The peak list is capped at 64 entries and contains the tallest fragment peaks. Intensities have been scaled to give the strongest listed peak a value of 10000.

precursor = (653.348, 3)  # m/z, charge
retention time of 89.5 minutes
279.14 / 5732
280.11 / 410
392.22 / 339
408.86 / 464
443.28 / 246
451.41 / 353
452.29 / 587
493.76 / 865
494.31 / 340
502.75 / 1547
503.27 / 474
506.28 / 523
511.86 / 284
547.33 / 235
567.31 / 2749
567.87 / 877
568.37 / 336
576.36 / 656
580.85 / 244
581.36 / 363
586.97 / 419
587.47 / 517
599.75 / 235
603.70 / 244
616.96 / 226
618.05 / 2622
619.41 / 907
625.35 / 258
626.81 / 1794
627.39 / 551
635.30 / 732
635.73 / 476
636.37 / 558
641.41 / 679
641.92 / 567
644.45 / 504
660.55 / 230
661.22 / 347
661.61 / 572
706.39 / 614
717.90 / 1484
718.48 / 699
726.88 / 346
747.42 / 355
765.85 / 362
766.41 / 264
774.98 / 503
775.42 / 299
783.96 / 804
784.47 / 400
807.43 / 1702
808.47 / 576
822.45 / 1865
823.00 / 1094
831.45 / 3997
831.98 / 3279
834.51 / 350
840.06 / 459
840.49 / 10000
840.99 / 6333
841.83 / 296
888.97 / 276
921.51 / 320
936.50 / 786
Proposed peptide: [TMTpro]-IELSSSTETSINLPY
How sure: 0.90
Modified residues: a TMTpro tag on the N-terminus | Formula: C80[13C]7H141N17[15N]2O31 | Cleavages seen: 12 of 14 | Taxon: Streptomyces formicae | Observed mass: 1957.022 Da | Peptide ends: one end was not made by the enzyme
Peaks accounted for:
279.14 / 5732 y2+
280.11 / 410 ?
392.22 / 339 y3+
408.86 / 464 ?
443.28 / 246 ?
451.41 / 353 ?
452.29 / 587 ?
493.76 / 865 ?
494.31 / 340 ?
502.75 / 1547 b7-H2O++
503.27 / 474 ?
506.28 / 523 y4+
511.86 / 284 ?
547.33 / 235 b2+
567.31 / 2749 b8-H2O++
567.87 / 877 ?
568.37 / 336 ?
576.36 / 656 b8++
580.85 / 244 ?
581.36 / 363 ?
586.97 / 419 ?
587.47 / 517 ?
599.75 / 235 ?
603.70 / 244 ?
616.96 / 226 ?
618.05 / 2622 b9-H2O++
619.41 / 907 y5+
625.35 / 258 ?
626.81 / 1794 b9++
627.39 / 551 ?
635.30 / 732 ?
635.73 / 476 ?
636.37 / 558 ?
641.41 / 679 ?
641.92 / 567 ?
644.45 / 504 ?
660.55 / 230 b3+
661.22 / 347 ?
661.61 / 572 ?
706.39 / 614 y6+
717.90 / 1484 b11-H2O++
718.48 / 699 ?
726.88 / 346 ?
747.42 / 355 b4+
765.85 / 362 ?
766.41 / 264 ?
774.98 / 503 ?
775.42 / 299 ?
783.96 / 804 b12++
784.47 / 400 ?
807.43 / 1702 y7+
808.47 / 576 y7+ isotope
822.45 / 1865 ?
823.00 / 1094 ?
831.45 / 3997 b13-H2O++
831.98 / 3279 ?
834.51 / 350 b5+
840.06 / 459 ?
840.49 / 10000 b13++
840.99 / 6333 ?
841.83 / 296 ?
888.97 / 276 ?
921.51 / 320 b6+
936.50 / 786 y8+

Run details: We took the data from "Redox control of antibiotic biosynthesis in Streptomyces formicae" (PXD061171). Material from Streptomyces formicae was analysed. The sample: material: whole-cell biomass; medium: SFM agar; time: 5 days growth. Digestion was done with trypsin. The mass spectrometer used was Orbitrap Eclipse, with CID as the fragmentation method. Expect fragment mass errors of up to 0.5 m/z.